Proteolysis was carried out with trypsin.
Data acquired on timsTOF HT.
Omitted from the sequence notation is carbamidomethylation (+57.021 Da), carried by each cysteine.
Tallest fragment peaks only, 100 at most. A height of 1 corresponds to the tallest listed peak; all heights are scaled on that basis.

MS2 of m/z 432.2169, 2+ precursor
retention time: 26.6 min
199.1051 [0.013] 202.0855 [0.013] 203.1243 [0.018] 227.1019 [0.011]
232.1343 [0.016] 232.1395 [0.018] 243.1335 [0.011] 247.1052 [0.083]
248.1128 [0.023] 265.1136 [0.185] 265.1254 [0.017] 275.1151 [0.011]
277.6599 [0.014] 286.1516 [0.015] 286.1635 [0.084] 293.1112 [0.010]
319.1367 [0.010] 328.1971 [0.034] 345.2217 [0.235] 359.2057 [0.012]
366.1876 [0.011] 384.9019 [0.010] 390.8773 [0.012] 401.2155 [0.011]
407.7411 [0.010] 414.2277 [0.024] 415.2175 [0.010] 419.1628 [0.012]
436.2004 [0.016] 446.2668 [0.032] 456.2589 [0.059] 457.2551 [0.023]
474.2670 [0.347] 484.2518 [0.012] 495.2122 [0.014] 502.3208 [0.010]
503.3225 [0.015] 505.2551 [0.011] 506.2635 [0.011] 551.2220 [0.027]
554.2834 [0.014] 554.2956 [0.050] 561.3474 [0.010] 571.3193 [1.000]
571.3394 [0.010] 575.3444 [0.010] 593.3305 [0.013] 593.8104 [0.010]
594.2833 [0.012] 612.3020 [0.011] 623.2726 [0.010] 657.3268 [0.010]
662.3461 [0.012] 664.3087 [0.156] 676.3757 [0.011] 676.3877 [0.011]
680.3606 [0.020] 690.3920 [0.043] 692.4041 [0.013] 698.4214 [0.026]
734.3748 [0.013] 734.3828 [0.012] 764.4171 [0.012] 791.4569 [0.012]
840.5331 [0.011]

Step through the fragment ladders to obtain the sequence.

The neutral mass is 862.419 Da for the 2+ precursor at m/z 432.2169.

y series from the C-terminal end, starting value H2O + H+ (19.018):
y2 232.1395: +213.1217 = tentatively G + R, or N + V, order unknown
y3 345.2217: +113.0822 = L/I
y4 474.2670: +129.0453 = E
y5 571.3193: +97.0523 = P
y6 734.3828: +163.0635 = Y
What is left from the last y ion to MH+: 129.04 = E

Result: EYPEL[213.1217 Da], incomplete where a mass is shown. L stands for leucine or isoleucine, which have the same mass.

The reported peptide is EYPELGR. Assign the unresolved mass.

213.1217: GR, 213.123 by calculation
Whole peptide: calculated 862.418 Da, measured 862.419.

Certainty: near certain, 99%
Assigned peaks: 227.1019 (int. PE); 232.1395 (y2); 243.1335 (int. EL); 286.1635 (y5^2); 293.1112 (b2); 328.1971 (y3-NH3); 345.2217 (y3); 456.2589 (y4-H2O); 474.2670 (y4); 554.2956 (y5-NH3); 571.3193 (y5); 734.3828 (y6)